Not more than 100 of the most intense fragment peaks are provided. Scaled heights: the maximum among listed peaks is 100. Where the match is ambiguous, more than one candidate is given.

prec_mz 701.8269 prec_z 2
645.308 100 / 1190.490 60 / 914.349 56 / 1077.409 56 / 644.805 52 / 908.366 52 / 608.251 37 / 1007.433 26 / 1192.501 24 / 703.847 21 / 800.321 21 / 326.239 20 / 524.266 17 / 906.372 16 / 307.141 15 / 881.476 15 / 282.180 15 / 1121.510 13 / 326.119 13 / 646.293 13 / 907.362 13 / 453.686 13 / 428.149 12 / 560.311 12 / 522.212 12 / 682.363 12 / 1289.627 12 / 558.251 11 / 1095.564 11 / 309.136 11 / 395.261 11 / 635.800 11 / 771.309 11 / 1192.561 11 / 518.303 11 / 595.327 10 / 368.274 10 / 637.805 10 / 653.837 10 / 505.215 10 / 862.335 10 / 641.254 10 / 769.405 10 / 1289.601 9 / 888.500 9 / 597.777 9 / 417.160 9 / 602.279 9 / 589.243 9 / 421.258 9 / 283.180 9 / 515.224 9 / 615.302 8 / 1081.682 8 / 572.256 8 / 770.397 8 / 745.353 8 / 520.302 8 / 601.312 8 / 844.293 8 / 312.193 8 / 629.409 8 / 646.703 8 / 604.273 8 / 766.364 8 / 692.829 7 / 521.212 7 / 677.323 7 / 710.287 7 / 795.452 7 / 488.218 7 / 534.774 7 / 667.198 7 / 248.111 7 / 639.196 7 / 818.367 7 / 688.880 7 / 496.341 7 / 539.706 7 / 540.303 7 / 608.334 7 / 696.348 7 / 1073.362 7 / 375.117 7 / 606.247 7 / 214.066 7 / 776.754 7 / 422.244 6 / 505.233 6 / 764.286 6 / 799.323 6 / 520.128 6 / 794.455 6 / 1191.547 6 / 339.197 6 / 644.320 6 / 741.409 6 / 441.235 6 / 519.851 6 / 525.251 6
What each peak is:
  524.266 y4
  799.323 y6 +C[Carbamidomethyl]D
  914.349 y7 +D
  1077.409 y8 +Y
  1190.490 y9 +L
  326.239 b3 +VLL
Call: VLLYDC[Carbamidomethyl]DEFTK
Assignment confidence: 99%
Molecular formula: C63H95N13O21S; Mass error: -6.7 ppm; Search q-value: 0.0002; Neutral mass: 1401.639 Da

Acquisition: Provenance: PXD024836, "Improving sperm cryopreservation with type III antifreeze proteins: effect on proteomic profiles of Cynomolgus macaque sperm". Experimental condition: organism: Macaca fascicularis; material: sperm. The proteins had been digested by trypsin. Source instrument: timsTOF Pro.